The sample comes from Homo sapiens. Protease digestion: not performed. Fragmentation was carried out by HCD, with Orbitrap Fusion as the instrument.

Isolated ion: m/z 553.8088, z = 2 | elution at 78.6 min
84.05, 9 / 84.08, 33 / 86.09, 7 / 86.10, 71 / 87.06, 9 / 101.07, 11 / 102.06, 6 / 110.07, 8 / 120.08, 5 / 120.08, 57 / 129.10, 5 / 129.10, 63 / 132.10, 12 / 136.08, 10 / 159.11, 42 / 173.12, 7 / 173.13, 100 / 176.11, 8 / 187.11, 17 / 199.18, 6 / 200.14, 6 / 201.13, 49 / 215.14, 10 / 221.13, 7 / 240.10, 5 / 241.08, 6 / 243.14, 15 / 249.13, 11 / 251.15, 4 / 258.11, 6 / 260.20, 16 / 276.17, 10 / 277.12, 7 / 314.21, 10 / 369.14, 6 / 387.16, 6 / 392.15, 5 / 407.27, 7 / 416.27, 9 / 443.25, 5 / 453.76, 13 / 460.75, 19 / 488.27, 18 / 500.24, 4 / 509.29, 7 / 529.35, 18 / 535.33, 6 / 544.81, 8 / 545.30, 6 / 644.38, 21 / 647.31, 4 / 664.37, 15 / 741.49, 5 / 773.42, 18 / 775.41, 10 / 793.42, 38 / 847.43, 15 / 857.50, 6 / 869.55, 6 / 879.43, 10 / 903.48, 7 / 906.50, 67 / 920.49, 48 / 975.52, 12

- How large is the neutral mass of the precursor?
  1105.603 Da, found by subtracting 1.00728 from the m/z and multiplying the difference by 2.

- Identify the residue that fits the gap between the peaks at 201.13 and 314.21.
  The match is leucine or isoleucine (L/I): gap 113.08, residue mass 113.08.

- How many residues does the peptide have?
  The peptide has 9 residues.

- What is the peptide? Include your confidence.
  SLIEEFQKL
Probability: 0.99
Other contenders: n/a

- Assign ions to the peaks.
  y1	132.10
y2	260.20
y4	535.33
y5	664.37
y6	793.42
y7	906.50
y7++	453.76
b2	201.13
b3	314.21
b4	443.25
b7	847.43
b8	975.52
b8++	488.27
y6-H2O	775.41
a2	173.13
parent-H2O++	544.81
parent-NH3++	545.30
int. IE-CO	215.14
int. IE	243.14
int. EF-CO	249.13
int. EF	277.12
immonium E-H2O	84.05
immonium K-NH3	84.08
immonium L/I	86.10
immonium Q	101.07
immonium E	102.06
immonium F	120.08

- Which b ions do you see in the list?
  b2, b3, b4, b7 and b8.